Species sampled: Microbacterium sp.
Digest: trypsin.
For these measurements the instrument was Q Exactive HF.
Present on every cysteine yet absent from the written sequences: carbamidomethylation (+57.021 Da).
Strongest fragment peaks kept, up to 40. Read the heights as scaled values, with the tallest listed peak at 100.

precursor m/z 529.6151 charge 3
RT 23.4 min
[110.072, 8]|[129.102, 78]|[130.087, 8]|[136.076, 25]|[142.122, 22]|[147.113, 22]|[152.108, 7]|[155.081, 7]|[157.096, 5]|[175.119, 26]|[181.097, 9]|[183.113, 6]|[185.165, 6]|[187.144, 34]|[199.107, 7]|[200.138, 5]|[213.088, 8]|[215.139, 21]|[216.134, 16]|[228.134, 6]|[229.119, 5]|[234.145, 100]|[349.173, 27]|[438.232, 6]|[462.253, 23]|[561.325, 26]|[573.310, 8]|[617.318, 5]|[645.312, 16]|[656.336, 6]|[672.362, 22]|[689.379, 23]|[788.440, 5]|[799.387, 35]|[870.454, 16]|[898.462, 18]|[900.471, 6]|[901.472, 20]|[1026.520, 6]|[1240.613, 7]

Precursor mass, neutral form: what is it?
Computed: 1585.823 Da. Method: (m/z − 1.00728) × 3.

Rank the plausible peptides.
#1 LTNRCPGVQVLDSK 99%

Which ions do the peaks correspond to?
y1-H2O 129.102; y1-NH3 130.087; y1 147.113; int(PG) 155.081; int(GV) 157.096; a2 187.144; int(VQ-CO) 200.138; b2 215.139; y2-H2O 216.134; int(VQ) 228.134; int(LD) 229.119; y2 234.145; y3 349.173; y4 462.253; y5 561.325; a5 617.318; b5 645.312; y6-NH3 672.362; y6 689.379; y7 788.440; b7 799.387; b8 898.462; b9 1026.520

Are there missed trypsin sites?
1 in total, after R4.

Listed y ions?
y1, y2, y3, y4, y5, y6 and y7.

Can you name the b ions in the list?
b2, b5, b7, b8 and b9.